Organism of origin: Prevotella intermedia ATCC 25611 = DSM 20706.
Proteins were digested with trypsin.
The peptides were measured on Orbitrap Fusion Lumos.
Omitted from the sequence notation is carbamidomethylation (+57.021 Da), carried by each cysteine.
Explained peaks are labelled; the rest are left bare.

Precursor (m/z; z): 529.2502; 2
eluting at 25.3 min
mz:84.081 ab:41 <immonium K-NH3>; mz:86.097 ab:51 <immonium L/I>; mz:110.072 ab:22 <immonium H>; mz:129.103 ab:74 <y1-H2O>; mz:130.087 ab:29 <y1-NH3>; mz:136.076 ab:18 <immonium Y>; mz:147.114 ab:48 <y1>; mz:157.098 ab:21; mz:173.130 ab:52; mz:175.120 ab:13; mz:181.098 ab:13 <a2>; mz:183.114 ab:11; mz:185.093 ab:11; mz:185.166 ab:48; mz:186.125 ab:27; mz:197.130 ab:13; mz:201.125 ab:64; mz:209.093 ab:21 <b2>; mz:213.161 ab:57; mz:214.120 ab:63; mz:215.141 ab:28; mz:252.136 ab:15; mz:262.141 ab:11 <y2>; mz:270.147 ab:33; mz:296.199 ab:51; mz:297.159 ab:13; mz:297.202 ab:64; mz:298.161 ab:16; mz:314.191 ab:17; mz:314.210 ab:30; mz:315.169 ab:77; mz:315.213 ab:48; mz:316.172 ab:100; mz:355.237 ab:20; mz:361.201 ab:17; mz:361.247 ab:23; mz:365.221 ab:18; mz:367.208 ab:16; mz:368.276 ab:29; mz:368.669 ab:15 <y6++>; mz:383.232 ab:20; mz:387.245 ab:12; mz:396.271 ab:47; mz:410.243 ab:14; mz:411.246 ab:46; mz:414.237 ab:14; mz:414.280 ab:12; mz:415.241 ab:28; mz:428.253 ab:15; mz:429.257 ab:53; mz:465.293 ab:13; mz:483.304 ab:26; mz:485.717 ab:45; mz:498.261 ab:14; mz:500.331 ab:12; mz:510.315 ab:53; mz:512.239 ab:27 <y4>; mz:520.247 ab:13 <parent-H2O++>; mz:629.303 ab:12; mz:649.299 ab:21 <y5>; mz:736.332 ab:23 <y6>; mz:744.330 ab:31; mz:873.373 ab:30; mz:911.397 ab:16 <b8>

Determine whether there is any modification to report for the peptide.
Yes, namely cyclisation to pyroglutamate on the N-terminus.

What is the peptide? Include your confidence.
[Gln->pyro-Glu]-QPLSHSYDK
Chance of being right: 99%
Competing matches: nothing close
Likely interfering peptide: SPEDMHWR, charge 2, m/z 529.23; its peaks: y1 at 175.120; b2 at 185.093; y2 at 361.201; y3 at 498.261; y4 at 629.303; y5 at 744.330; y6 at 873.373